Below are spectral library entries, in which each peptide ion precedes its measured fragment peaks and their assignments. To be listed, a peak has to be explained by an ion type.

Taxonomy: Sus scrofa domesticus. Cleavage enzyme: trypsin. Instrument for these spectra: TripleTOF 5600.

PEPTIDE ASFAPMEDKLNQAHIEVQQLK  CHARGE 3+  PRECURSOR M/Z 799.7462
<peaks>
(120.079,43.5) immonium F
(229.099,9.2) internal PM
(288.133,56.3) b3-H2O
(306.143,47.7) b3
(358.144,10.2) internal PME
(377.184,8.5) b4
(388.253,7.3) y3
(473.166,12.4) internal PMED
(499.280,9.2) y4-NH3
(516.312,12.6) y4
(601.264,9.2) internal PMEDK
(615.380,16.1) y5
(714.346,8.1) internal PMEDKL
(744.423,26.6) y6
(857.507,21.5) y7
(994.574,18.9) y8
(1002.515,17.2) y17-NH3^2
(1046.545,18.2) y18^2
(1065.611,12.6) y9
(1193.659,8.0) y10
(1307.716,20.6) y11
(1792.948,10.3) y15
(1923.985,8.0) y16
(2021.048,100.0) y17
(2397.228,63.4) precursor
</peaks>
Confidence: confident, 99%